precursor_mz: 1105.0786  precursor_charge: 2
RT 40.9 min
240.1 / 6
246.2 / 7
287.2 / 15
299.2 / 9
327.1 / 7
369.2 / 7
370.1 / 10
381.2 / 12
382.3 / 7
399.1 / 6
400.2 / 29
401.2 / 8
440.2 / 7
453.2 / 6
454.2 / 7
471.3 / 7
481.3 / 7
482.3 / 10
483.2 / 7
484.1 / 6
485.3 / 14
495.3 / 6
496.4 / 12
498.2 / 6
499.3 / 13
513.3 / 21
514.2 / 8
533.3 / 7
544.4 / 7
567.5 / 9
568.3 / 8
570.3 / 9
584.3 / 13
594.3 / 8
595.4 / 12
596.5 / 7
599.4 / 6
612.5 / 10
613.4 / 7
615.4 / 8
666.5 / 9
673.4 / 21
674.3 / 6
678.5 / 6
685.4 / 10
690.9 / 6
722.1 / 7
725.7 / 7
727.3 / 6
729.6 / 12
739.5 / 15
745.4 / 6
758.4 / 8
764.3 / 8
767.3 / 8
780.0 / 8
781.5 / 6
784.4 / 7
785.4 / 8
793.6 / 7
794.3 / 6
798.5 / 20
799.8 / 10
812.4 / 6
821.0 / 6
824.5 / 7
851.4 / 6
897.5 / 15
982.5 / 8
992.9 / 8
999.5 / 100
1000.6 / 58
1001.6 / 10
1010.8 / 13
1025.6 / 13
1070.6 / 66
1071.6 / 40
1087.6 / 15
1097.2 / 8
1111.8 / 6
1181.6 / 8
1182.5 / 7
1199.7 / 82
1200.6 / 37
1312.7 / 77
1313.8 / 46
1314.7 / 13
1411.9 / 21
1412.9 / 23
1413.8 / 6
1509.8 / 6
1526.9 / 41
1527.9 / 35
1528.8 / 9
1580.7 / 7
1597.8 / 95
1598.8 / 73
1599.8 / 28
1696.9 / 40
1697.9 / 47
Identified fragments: 246.2: y2, 400.2: b4, 401.2: b4 iso1, 485.3: a5, 495.3: b5-H2O, 496.4: b5-NH3, 513.3: b5, 514.2: b5 iso1, 544.4: y5, 595.4: b6-NH3, 612.5: b6, 666.5: b7-NH3, 673.4: y6, 674.3: y6 iso1, 781.5: b8-NH3, 798.5: b8, 897.5: b9, 982.5: y9-NH3, 999.5: y9, 1000.6: y9 iso1, 1010.8: b10, 1070.6: y10, 1071.6: y10 iso1, 1181.6: y11-H2O, 1199.7: y11, 1200.6: y11 iso1, 1312.7: y12, 1313.8: y12 iso1, 1411.9: y13, 1412.9: y13 iso1, 1509.8: y14-NH3, 1526.9: y14, 1527.9: y14 iso1, 1597.8: y15, 1598.8: y15 iso1, 1696.9: y16, 1697.9: y16 iso1
Proposed peptides:
#1 ITANLVADVLEAPNDEANLAR (confidence 0.99)
Modified residues: none
Error: +1.8 ppm
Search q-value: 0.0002
Neutral mass: 2208.143 Da

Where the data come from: Sample details: organism: enrichment culture (Acetobacterium wieringae and Comamonas sp.); material: cells; medium: H2/bicarbonate minimal medium; treatment: no isoprene; time: 10 days. Protein cleavage by trypsin. Which instrument and fragmentation? Orbitrap Fusion Lumos and HCD. Expect fragment mass errors of up to 0.5 m/z.